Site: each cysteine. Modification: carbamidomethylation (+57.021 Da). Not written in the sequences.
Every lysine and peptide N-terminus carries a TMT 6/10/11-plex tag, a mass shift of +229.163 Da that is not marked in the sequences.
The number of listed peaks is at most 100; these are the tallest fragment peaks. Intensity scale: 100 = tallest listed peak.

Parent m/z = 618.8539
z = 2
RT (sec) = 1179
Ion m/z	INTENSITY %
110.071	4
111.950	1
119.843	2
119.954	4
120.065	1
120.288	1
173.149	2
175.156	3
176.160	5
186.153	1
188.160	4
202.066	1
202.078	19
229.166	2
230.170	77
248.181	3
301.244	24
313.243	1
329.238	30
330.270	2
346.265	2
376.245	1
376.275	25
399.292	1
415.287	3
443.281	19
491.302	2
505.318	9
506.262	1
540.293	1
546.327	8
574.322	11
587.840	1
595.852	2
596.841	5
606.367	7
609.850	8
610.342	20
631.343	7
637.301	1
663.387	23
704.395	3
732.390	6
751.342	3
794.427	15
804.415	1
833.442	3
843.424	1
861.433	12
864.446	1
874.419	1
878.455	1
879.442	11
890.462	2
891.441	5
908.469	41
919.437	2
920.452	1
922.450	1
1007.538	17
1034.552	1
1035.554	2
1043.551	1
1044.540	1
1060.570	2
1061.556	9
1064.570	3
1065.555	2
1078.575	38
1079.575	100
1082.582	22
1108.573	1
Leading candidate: VNMGTEK (prob. 99%)
Theoretical neutral mass: 1235.6950 Da
Bond coverage: 6 of 6
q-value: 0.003
Source protein: Methionine aminopeptidase (map, A0A411DTG9)
Specificity: one end was not made by the enzyme
Stretches of unproven order: none
Peaks accounted for: {"230.170": "intact tag", "301.244": "a1", "329.238": "b1", "376.275": "y1", "415.287": "a2", "443.281": "b2", "505.318": "y2", "546.327": "a3", "574.322": "b3", "606.367": "y3", "609.850": "precursor-H2O^2", "610.342": "precursor-NH3^2", "631.343": "b4", "663.387": "y4", "704.395": "a5", "732.390": "b5", "794.427": "y5", "833.442": "a6", "843.424": "b6-H2O", "861.433": "b6", "890.462": "y6-H2O", "891.441": "y6-NH3", "908.469": "y6"}

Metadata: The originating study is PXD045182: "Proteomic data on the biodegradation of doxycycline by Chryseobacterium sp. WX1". Origin (species): Chryseobacterium sp. P567. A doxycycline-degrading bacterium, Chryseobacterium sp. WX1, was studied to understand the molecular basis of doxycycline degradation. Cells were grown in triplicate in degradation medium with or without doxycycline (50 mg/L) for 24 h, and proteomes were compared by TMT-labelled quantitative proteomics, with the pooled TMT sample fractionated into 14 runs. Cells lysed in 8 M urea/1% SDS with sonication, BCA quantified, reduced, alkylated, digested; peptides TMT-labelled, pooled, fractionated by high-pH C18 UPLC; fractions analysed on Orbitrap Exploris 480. Experimental condition: strain: WX1; material: cells; time: 24 h; medium: doxycycline degradation medium. The peptides result from digestion with trypsin. Tandem mass spectra were obtained on Orbitrap Exploris 480 by means of HCD fragmentation.